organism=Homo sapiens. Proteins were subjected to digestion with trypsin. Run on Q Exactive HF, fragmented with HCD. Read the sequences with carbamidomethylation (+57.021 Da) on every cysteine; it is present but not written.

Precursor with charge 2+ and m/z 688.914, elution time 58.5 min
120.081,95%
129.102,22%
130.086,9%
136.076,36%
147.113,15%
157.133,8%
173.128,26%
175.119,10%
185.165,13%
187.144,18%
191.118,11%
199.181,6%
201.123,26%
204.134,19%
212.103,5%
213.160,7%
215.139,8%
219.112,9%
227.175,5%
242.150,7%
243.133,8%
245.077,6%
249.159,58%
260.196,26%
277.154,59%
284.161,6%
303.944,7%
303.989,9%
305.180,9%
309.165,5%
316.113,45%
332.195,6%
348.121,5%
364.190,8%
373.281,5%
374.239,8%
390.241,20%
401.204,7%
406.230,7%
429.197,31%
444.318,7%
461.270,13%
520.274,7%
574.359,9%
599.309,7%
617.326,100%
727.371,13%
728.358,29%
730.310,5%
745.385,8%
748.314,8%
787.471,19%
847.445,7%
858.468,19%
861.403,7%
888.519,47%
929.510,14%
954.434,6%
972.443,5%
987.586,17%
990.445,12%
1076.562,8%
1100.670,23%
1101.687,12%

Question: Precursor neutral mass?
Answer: It is 1375.813 Da, since (m/z − 1.00728) × 2 gives that value.

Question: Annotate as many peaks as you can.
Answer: 147.113 = y1 +K, 204.134 = y2 +G, 374.239 = y4 +GI, 461.270 = y5 +S, 574.359 = y6 +I, 787.471 = y9 +GGV, 888.519 = y10 +T, 987.586 = y11 +V, 1100.670 = y12 +L, 277.154 = b2 +YI, 390.241 = b3 +L, 129.102 = y1-H2O, 130.086 = y1-NH3, 249.159 = a2, 136.076 = Y immonium

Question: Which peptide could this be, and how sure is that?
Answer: YILVTGGVISGIGK - 99%
Apparently also in the isolation window: VTTMDAELEFAIQPNTTGK [z=3] - 201.123 = b2, 305.180 = y3, 406.230 = y4, 520.274 = y5, 617.326 = y6, 745.385 = y7, 858.468 = y8, 861.403 = b8, 929.510 = y9, 990.445 = b9